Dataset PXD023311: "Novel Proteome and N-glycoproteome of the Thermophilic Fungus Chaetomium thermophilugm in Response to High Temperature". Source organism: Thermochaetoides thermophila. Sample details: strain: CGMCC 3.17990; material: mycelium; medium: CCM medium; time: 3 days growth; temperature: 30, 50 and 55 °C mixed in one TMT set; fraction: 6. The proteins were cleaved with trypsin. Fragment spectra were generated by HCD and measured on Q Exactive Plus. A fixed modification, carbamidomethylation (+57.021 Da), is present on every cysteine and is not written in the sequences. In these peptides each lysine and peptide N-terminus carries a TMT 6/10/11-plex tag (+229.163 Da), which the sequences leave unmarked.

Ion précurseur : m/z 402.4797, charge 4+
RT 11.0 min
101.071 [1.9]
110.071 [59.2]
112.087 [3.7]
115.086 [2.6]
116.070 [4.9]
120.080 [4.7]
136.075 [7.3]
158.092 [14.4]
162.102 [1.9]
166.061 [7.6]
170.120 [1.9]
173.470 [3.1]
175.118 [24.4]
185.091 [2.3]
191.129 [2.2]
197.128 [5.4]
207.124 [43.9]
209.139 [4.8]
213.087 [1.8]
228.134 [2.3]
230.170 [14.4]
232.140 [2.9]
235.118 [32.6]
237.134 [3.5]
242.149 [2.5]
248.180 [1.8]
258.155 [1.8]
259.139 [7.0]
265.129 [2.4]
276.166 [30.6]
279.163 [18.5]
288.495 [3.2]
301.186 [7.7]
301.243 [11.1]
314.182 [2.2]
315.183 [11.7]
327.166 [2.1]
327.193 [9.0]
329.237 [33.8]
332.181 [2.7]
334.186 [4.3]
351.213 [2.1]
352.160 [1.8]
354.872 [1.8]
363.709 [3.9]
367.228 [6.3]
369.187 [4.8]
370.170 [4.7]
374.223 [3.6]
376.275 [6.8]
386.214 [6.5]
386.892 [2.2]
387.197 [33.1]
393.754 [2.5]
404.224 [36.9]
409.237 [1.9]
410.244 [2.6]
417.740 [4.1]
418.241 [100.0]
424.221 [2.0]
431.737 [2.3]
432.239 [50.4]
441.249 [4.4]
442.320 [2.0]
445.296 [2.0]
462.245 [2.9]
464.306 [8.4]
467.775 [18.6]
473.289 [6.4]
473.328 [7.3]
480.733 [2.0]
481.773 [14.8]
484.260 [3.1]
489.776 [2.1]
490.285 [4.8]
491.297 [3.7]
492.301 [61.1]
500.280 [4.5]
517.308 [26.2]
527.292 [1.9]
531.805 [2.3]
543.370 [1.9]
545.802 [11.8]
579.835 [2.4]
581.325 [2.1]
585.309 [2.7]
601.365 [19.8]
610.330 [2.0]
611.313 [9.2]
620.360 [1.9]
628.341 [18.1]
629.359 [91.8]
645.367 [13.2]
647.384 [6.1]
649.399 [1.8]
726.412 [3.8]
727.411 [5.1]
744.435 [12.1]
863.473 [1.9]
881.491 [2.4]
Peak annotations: y1 +R (175.118), y2 +T (276.166), y3 +Q (404.224), y4 +L (517.308), y5 +Q (645.367), y6 +V (744.435), y7 +H (881.491), y7++ (441.249), y8++ +P (489.776), b1 +V (329.237), b2 +Y (492.301), b3 +H (629.359), b3++ (315.183), b4 +P (726.412), b4++ (363.709), b5 +H (863.473), b5++ (432.239), b5+++ (288.495), b6++ +V (481.773), b7++ +Q (545.802), y1-NH3 (158.092), y2-H2O (258.155), y2-NH3 (259.139), y3-H2O (386.214), y3-NH3 (387.197), y4-NH3 (500.280), y5-NH3 (628.341), y5-H2O++ (314.182), y6-NH3 (727.411), a1 (301.243), a2 (464.306), a3 (601.365), internal HP-CO (207.124), internal HV-CO (209.139), internal VQ (228.134), internal HP (235.118), internal HV (237.134), internal QL (242.149), internal PHV (334.186), internal PHVQ (462.245), Q immonium (101.071), H immonium (110.071), R-NH3 immonium (112.087), Y immonium (136.075), intact tag (230.170)
Assignment: VYHPHVQLQTR
ID confidence: near certain
Modified residues: only the fixed ones
Elemental formula: C70[13C]4H116N21[15N]O18
Monoisotopic mass: 1605.8942 Da
Error: -2.8 ppm
Bonds covered: 10 of 10
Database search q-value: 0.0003
Residues whose order the peaks leave open: none
Likely also present: GSVFTAHTR/3 at m/z 402.22, with b2 (374.223), b3 (473.289), y4 (484.260), y5 (585.309), b4 (620.360)